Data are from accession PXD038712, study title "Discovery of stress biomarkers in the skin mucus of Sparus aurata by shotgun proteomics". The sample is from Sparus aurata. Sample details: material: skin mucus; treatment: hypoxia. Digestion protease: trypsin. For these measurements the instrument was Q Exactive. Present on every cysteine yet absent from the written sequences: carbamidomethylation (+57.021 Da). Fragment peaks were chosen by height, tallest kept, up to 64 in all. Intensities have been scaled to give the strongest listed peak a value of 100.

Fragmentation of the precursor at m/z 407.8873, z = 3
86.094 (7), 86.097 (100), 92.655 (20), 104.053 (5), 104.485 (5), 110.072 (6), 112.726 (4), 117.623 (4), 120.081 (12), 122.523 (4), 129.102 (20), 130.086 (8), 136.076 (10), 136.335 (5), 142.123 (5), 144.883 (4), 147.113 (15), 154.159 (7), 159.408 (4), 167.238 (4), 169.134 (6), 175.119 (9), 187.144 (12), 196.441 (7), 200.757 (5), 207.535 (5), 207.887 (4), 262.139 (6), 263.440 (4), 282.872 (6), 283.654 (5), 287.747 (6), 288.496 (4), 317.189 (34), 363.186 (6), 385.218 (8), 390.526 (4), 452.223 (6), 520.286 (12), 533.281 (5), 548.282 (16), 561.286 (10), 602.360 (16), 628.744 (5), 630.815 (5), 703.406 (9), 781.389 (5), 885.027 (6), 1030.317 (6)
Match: IDRYLPTTDK, 99%
Modifications: none
Elemental formula: C54H88N14O18
Monoisotopic mass: 1220.6401 Da
Precursor error: -0.0 ppm
Matched intensity: 44%
Bonds covered: 6 of 9
Observed mass: 1220.640 Da
Annotated peaks:
86.094 7 none
86.097 100 Imm-L/I
92.655 20 none
104.053 5 none
104.485 5 none
110.072 6 none
112.726 4 none
117.623 4 none
120.081 12 none
122.523 4 none
129.102 20 y1-H2O
130.086 8 y1-NH3
136.076 10 Imm-Y
136.335 5 none
142.123 5 none
144.883 4 none
147.113 15 y1
154.159 7 none
159.408 4 none
167.238 4 none
169.134 6 none
175.119 9 none
187.144 12 none
196.441 7 none
200.757 5 none
207.535 5 none
207.887 4 none
262.139 6 y2
263.440 4 none
282.872 6 none
283.654 5 none
287.747 6 none
288.496 4 none
317.189 34 none
363.186 6 y3
385.218 8 b3
390.526 4 none
452.223 6 none
520.286 12 a4
533.281 5 none
548.282 16 b4
561.286 10 y5
602.360 16 none
628.744 5 none
630.815 5 none
703.406 9 none
781.389 5 none
885.027 6 none
1030.317 6 none